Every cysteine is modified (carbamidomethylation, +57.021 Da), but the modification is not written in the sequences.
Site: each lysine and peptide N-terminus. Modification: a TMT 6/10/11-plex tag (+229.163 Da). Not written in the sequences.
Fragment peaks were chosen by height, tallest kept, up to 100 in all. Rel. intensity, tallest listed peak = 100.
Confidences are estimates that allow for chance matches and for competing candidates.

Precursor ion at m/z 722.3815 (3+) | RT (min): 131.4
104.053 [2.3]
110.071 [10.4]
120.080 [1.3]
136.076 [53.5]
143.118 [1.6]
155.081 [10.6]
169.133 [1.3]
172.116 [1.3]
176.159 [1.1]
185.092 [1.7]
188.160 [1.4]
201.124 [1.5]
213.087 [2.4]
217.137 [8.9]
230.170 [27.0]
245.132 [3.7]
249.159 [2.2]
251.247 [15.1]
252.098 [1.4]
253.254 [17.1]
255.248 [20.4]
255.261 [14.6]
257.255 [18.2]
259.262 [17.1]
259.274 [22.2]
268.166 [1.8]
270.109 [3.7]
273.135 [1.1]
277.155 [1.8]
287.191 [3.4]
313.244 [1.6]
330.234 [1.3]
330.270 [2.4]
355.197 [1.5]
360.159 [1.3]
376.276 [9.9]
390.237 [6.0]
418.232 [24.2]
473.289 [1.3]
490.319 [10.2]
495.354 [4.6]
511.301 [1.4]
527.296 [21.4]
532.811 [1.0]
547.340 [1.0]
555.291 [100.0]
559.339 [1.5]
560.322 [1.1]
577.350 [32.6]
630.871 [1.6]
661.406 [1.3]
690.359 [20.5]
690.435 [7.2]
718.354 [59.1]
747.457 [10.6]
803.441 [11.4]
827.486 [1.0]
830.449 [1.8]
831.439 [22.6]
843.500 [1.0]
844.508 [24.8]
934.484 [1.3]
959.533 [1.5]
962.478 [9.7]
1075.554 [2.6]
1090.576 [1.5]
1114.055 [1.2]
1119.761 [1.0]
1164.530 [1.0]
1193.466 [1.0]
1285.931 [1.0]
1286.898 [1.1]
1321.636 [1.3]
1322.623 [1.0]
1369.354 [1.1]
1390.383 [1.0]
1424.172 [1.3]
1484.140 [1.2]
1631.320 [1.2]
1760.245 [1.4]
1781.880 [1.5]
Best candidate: GMHYIMIMDPGISNK
ID confidence: firm
Mods: only the fixed ones; Error: -1.0 ppm; Cleavages seen: 14 of 14; Order taken from the database: none
Identified fragments:
555.29  b(3)
718.35  b(4)
136.08  immonium Y
577.35  y(3)
230.17  whole tag
844.51  y(6)
418.23  b(2)
831.44  b(5)
527.30  a(3)
690.36  a(4)
803.44  a(5)
155.08  internal PG
747.46  y(5)
110.07  immonium H
490.32  y(2)
376.28  y(1)
962.48  b(6)
217.14  internal IM-CO
690.44  y(4)
390.24  a(2)
270.11  internal DPG
245.13  internal IM
287.19  b(1)
1075.55  b(7)
213.09  internal DP
104.05  immonium M
249.16  internal YI-CO
268.17  internal PGI
277.16  internal YI
185.09  internal DP-CO
959.53  y(7)
201.12  internal IS
355.20  internal PGIS
559.34  y(3)-H2O
1090.58  y(8)
1321.64  b(9)
360.16  internal IMD
934.48  a(6)
473.29  y(2)-NH3
560.32  y(3)-NH3
827.49  y(6)-NH3

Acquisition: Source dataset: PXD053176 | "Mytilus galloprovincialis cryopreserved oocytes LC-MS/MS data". Sample source (organism): Mytilus galloprovincialis. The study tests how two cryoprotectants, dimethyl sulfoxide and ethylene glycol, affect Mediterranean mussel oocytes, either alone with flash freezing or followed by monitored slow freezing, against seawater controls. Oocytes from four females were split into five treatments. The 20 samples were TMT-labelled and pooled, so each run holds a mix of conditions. Sample details: material: oocytes; multiplexed conditions: seawater control, DMSO 1.5 M, ethylene glycol 1.5 M, each cryoprotectant with flash freezing or monitored slow freezing; fraction: 7. Enzyme: trypsin. The mass spectrometer was LTQ Orbitrap Elite.